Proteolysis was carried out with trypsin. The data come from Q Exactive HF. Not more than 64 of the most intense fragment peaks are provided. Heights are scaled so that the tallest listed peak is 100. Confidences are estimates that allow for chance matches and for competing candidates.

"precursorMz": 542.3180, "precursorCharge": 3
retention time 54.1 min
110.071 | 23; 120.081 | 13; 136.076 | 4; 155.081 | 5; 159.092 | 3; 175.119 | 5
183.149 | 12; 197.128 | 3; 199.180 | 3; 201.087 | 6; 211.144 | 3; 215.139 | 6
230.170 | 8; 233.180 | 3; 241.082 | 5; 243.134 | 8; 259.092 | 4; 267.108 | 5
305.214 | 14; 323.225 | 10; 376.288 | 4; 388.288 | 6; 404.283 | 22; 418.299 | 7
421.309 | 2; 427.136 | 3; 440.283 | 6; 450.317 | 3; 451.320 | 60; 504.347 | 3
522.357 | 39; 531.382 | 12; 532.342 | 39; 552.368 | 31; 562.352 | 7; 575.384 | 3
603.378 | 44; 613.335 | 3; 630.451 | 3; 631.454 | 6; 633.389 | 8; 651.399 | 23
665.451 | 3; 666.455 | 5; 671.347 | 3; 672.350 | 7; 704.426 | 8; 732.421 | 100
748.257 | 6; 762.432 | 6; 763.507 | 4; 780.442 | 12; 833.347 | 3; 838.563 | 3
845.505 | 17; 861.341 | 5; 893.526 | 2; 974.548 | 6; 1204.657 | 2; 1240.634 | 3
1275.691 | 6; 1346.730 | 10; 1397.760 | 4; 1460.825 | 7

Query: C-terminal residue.
Residue: lysine (K).

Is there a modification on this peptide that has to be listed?
Yes. On the peptide: a TMTpro tag on the N-terminus and a TMTpro tag on K9.

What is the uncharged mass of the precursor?
Evaluating 3 × (m/z − 1.00728) gives 1623.932 Da.

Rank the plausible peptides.
(tmtpro)-VQAELEEAK(tmtpro)
Probability: 99%

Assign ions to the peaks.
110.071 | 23 [?]; 120.081 | 13 [?]; 136.076 | 4 [?]; 155.081 | 5 [?]; 159.092 | 3 [?]; 175.119 | 5 [?]
183.149 | 12 [?]; 197.128 | 3 [?]; 199.180 | 3 [?]; 201.087 | 6 [internal AE]; 211.144 | 3 [?]; 215.139 | 6 [internal EL-CO]
230.170 | 8 [?]; 233.180 | 3 [?]; 241.082 | 5 [internal EE-H2O]; 243.134 | 8 [internal EL]; 259.092 | 4 [internal EE]; 267.108 | 5 [?]
305.214 | 14 [cleaved tag]; 323.225 | 10 [?]; 376.288 | 4 [a(1)]; 388.288 | 6 [?]; 404.283 | 22 [b(1)]; 418.299 | 7 [?]
421.309 | 2 [?]; 427.136 | 3 [?]; 440.283 | 6 [?]; 450.317 | 3 [?]; 451.320 | 60 [y(1)]; 504.347 | 3 [a(2)]
522.357 | 39 [y(2)]; 531.382 | 12 [?]; 532.342 | 39 [b(2)]; 552.368 | 31 [?]; 562.352 | 7 [?]; 575.384 | 3 [a(3)]
603.378 | 44 [b(3)]; 613.335 | 3 [?]; 630.451 | 3 [?]; 631.454 | 6 [?]; 633.389 | 8 [y(3)-H2O]; 651.399 | 23 [y(3)]
665.451 | 3 [?]; 666.455 | 5 [?]; 671.347 | 3 [?]; 672.350 | 7 [?]; 704.426 | 8 [a(4)]; 732.421 | 100 [b(4)]
748.257 | 6 [?]; 762.432 | 6 [y(4)-H2O]; 763.507 | 4 [?]; 780.442 | 12 [y(4)]; 833.347 | 3 [?]; 838.563 | 3 [?]
845.505 | 17 [b(5)]; 861.341 | 5 [?]; 893.526 | 2 [y(5)]; 974.548 | 6 [b(6)]; 1204.657 | 2 [?]; 1240.634 | 3 [?]
1275.691 | 6 [?]; 1346.730 | 10 [?]; 1397.760 | 4 [?]; 1460.825 | 7 [?]

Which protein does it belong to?
Lamin B2 (Lmnb2, D3ZLC1), residues 120 to 128.